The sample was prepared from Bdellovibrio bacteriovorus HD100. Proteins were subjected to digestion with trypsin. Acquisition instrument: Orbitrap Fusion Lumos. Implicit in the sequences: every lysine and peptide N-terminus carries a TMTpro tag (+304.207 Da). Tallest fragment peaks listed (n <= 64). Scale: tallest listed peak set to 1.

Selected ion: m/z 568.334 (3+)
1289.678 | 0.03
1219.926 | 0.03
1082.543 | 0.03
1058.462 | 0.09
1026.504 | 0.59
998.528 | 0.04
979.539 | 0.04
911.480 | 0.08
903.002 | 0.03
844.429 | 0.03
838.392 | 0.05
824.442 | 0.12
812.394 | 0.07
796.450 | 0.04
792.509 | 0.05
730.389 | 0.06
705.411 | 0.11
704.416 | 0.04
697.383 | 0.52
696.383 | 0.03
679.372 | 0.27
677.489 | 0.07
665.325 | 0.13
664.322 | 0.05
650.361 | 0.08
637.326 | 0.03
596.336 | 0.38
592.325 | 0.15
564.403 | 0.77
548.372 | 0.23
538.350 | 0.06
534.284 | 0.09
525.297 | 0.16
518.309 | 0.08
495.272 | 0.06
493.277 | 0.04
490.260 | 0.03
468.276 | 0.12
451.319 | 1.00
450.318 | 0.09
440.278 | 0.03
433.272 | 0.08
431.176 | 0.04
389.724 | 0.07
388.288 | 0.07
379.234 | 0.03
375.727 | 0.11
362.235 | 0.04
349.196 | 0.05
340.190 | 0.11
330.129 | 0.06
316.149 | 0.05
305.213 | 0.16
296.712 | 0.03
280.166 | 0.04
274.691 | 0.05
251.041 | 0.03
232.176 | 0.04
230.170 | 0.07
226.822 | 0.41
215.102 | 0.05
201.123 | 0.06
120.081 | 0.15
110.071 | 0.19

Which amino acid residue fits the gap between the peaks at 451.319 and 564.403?
Spacing 113.084 -> leucine or isoleucine (L/I), residue mass 113.084.

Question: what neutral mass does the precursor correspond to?
1701.980 Da. Working: subtract the proton mass 1.00728 from the m/z, then multiply by 3.

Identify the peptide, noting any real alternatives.
YGATVDDILK (very high, 99%)

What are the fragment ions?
[(201.123, "TV internal"), (215.102, "VD internal"), (305.213, "whole tag"), (316.149, "TVD internal"), (330.129, "VDD internal"), (431.176, "TVDD internal"), (440.278, "a1"), (451.319, "y1"), (468.276, "b1"), (525.297, "b2"), (564.403, "y2"), (596.336, "b3"), (677.489, "y3"), (679.372, "b4-H2O"), (697.383, "b4"), (792.509, "y4"), (796.450, "b5"), (911.480, "b6"), (1026.504, "b7")]

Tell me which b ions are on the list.
b1, b2, b3, b4, b5, b6 and b7.

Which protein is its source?
DNA repair protein RecN (recN, Q6MII4), residues 325 to 334.